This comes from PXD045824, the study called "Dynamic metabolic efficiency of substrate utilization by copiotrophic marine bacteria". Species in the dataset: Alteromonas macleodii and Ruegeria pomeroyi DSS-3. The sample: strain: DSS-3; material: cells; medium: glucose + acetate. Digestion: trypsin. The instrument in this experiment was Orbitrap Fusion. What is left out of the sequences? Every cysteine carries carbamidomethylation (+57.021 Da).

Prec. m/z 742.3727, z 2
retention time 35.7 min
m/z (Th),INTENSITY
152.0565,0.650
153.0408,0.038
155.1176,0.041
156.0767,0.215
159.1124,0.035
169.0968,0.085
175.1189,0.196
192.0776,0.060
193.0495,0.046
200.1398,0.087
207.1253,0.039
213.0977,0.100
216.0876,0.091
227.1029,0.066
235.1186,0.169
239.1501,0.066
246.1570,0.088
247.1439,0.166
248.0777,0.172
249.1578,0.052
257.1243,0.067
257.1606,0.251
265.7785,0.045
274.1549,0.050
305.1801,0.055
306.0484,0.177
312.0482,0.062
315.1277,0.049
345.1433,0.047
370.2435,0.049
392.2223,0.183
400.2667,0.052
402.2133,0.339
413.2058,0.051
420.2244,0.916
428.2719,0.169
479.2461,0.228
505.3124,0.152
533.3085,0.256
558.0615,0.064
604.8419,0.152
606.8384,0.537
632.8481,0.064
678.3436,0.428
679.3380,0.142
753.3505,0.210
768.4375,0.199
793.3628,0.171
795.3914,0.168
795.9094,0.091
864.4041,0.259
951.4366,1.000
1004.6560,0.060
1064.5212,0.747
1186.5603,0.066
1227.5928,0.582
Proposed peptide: GAKYISADAQSSSAK
Posterior probability: 0.99
Not ruled out: none found
Calculated monoisotopic mass: 1482.7314 Da
Source protein: D-xylose-binding periplasmic protein (xylF, Q5LV41)
Position in protein: 54-68
Observed mass: 1482.731 Da
Residues whose order the peaks leave open: G1-K3, A9-Q10, S13-K15
Identified fragments: 951.4366 (y10), 420.2244 (b4), 1064.5212 (y11), 1227.5928 (y12), 678.3436 (y7), 402.2133 (b4-H2O), 864.4041 (y9), 533.3085 (b5), 257.1606 (b3), 479.2461 (y5), 793.3628 (y8), 505.3124 (a5), 200.1398 (y2-H2O), 239.1501 (b3-H2O), 305.1801 (y3), 315.1277 (internal DAQ), 345.1433 (internal SADA)